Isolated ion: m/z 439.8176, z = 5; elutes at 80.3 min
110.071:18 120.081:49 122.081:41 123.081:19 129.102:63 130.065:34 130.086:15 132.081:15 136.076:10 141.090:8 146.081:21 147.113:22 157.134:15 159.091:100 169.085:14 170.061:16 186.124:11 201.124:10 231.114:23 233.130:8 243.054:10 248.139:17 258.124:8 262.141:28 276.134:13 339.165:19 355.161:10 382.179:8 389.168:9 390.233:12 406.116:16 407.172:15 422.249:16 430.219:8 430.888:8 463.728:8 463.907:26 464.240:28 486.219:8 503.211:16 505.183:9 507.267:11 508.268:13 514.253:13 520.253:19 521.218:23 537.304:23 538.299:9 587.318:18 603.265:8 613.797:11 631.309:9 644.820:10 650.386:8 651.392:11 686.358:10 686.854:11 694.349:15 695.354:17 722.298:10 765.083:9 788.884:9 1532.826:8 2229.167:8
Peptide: QFMNVWTDHEKEIFKDK
Estimated probability: 99%
Calculated monoisotopic mass: 2194.0517 Da; Error: -0.0 ppm; Share of listed intensity explained: 53%; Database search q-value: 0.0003; Source protein: Nuclear receptor corepressor 1 (Ncor1, Q60974); Observed mass: 2194.052 Da
Peak annotations: 159.091 = immonium W; 129.102 = y1-H2O; 120.081 = immonium F; 262.141 = y2; 464.240 = y11^3 M+1; 463.907 = y11^3; 537.304 = y4; 521.218 = b4; 147.113 = y1; 587.318 = y9^2; 110.071 = immonium H; 695.354 = y11^2; 248.139 = a2; 503.211 = b4-H2O; 407.172 = b3; 130.086 = y1-NH3; 276.134 = b2; 390.233 = y3; 686.854 = y11-NH3^2; 686.358 = y11-H2O^2; 644.820 = y10^2; 389.168 = b3-H2O; 603.265 = b5-NH3; 258.124 = b2-H2O; 430.219 = y10^3; 650.386 = y5

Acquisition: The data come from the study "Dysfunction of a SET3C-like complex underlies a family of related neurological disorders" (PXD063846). Sample source (organism): Mus musculus. Experimental condition: strain: Flp-In T-REx 293; material: cells; genotype: TBLR1 knockout; treatment: bait: wild-type TBLR1-mCherry. enzyme=trypsin. The fragments were produced by HCD.